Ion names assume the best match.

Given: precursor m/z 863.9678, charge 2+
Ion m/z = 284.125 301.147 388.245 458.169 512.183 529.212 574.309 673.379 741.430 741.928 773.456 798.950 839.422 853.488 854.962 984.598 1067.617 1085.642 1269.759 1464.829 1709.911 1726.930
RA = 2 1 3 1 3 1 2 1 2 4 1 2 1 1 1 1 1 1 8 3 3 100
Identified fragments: 388.25 -> y3 +GRR; 574.31 -> y5 +AD; 673.38 -> y6 +V; 984.60 -> y9 +LVV; 1085.64 -> y10 +T; 1269.76 -> y12 +AI; 741.43 -> y14^2+ +PD; 458.17 -> b4; 529.21 -> b5 +A; 1464.83 -> y14-NH3; 512.18 -> b5-NH3; 854.96 -> precursor-H2O^2+; 1726.93 -> precursor; 284.13 -> internal PDA; 741.93 -> y14^2+ isotope
Ranked matches:
#1 MNPDAITLVVVADGRR - secure
Elemental formula: C73H127N23O23S
Share of listed intensity explained: 93%
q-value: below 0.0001
Organism: Caulobacter vibrioides
Residues whose order the peaks leave open: M1-N2, P3-D4, L8-V10, A12-D13, G14-R16

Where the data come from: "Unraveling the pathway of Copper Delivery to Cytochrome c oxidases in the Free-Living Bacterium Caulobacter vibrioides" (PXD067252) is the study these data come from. Biological source: Caulobacter vibrioides NA1000. The sample: strain: NA1000; material: whole cells. The protein sample was treated with trypsin for digestion. Analysis was carried out on timsTOF Pro.